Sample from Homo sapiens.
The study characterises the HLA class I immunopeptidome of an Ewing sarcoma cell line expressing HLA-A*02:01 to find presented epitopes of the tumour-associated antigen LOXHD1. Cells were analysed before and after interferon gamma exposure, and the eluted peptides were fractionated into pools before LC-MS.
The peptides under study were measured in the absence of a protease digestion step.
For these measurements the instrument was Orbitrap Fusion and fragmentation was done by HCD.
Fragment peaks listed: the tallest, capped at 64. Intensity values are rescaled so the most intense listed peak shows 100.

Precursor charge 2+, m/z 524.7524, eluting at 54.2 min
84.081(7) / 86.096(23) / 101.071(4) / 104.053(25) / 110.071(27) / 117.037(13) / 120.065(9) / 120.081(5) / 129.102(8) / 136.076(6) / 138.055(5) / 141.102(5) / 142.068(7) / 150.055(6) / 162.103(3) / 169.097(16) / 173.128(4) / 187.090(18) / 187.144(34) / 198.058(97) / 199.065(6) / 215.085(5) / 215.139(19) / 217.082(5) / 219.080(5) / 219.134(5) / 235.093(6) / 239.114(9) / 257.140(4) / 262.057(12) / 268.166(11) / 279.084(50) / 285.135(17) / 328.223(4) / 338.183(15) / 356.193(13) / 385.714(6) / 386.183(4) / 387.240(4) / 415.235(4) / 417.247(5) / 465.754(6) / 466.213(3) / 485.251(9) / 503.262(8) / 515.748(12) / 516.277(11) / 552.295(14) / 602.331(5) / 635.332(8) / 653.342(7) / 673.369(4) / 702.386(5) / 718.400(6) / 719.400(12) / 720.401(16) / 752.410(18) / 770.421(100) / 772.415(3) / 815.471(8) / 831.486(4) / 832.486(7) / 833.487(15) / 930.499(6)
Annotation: 104.053 (Imm-M), 110.071 (Imm-H), 120.081 (Imm-F), 215.085 (b2-CH4SO), 219.134 (y2), 268.166 (internal PAV), 279.084 (b2), 338.183 (y3-H2O), 356.193 (y3), 385.714 (y7²⁺), 386.183 (internal FHT), 415.235 (internal PAVF), 466.213 (b8²⁺), 485.251 (y4-H2O), 503.262 (y4), 515.748 (p-H2O²⁺), 552.295 (internal PAVFH), 602.331 (y5), 653.342 (internal PAVFHT), 673.369 (y6), 752.410 (y7-H2O), 770.421 (y7)
Proposed peptide: MM[Oxidation]PAVFHTV
Certainty: moderate
Next best: M[Oxidation]MPAVFHTV (very weak)
Positional isomers that this scan does not fully resolve.
Protein match: RB1-inducible coiled-coil protein 1 (RB1CC1, Q8TDY2)